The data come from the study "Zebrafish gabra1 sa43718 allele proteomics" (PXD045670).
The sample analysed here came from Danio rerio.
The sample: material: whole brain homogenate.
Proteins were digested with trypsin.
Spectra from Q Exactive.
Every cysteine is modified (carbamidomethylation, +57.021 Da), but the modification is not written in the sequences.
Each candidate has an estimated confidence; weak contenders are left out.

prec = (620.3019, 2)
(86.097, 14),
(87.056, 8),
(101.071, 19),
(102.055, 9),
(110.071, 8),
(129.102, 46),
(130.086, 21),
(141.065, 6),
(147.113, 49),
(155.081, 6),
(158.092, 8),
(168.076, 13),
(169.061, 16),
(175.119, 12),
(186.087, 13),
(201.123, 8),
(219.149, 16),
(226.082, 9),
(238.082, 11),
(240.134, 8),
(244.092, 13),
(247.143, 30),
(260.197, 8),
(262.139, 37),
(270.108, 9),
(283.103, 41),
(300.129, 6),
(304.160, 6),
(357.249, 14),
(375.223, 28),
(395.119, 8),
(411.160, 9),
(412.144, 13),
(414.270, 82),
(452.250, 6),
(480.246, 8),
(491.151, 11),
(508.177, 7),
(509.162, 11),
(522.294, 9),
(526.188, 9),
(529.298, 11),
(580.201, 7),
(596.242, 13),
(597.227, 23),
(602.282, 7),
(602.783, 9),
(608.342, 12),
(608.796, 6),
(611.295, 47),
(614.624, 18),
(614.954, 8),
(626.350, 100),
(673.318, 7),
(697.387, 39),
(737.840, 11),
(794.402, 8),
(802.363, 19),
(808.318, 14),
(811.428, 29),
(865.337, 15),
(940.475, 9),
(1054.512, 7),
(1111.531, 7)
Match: QGNENAPDGPLK
Confidence: near certain, 99%
PTMs: none | Theoretical neutral mass: 1238.5891 Da | Precursor mass error: +0.1 ppm | Explained intensity: 71% | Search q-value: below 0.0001 | Protein: Paralemmin 1b isoform X1 (palm1b, A0AC58GIN9) | Position in protein: 103-114 | Species: Danio rerio
Peak annotations:
mz,ion
86.097,imm L/I
87.056,imm N
101.071,a1
102.055,imm E
129.102,y1-H2O
130.086,y1-NH3
147.113,y1
155.081,int GP
158.092,a2
168.076,b2-H2O
169.061,b2-NH3
186.087,b2
226.082,int NE-H2O
244.092,int NE
260.197,y2
270.108,int PDG
283.103,b3-NH3
300.129,b3
357.249,y3
411.160,b4-H2O
412.144,b4-NH3
414.270,y4
480.246,int PDGPL
526.188,b5-NH3
529.298,y5
596.242,b6-H2O
597.227,b6-NH3
608.342,y6-H2O
611.295,prec-H2O(2+)
626.350,y6
697.387,y7
794.402,y8-NH3
808.318,b8-H2O
811.428,y8
865.337,b9-H2O
940.475,y9
1054.512,y10
1111.531,y11